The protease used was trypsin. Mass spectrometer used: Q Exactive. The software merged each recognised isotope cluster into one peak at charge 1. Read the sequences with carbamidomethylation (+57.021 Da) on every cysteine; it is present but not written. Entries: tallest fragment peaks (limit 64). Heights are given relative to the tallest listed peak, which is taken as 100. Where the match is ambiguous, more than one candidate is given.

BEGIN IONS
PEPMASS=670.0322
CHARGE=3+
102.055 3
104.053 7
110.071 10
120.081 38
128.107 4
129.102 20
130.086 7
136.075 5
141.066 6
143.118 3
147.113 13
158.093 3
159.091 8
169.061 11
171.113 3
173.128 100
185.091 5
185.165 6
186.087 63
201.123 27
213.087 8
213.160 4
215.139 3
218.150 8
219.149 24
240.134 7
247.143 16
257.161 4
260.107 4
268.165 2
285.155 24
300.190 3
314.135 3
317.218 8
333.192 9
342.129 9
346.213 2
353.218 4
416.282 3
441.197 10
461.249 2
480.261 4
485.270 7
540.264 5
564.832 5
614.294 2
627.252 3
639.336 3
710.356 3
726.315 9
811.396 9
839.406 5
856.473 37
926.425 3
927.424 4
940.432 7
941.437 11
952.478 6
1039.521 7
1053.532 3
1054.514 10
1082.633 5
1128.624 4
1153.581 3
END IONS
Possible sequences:
1. SIMQETHVLLPDEVVVAK (90%)
Modifications: none
Elemental formula: C89H150N22O28S
Calculated mass: 2007.0711 Da
Mass error: +1.8 ppm
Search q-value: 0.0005
Precursor neutral mass: 2007.075 Da
Fragment annotation:
102.055: imm E
104.053: imm M
110.071: imm H
129.102: y1-H2O
130.086: y1-NH3
147.113: y1
173.128: a2
201.123: b2
218.150: y2
300.190: y3-NH3
317.218: y3
342.129: internal PDE
416.282: y4
441.197: internal PDEV
540.264: internal PDEVV
639.336: internal PDEVVV
856.473: y8
926.425: b8
1039.521: b9
1082.633: y10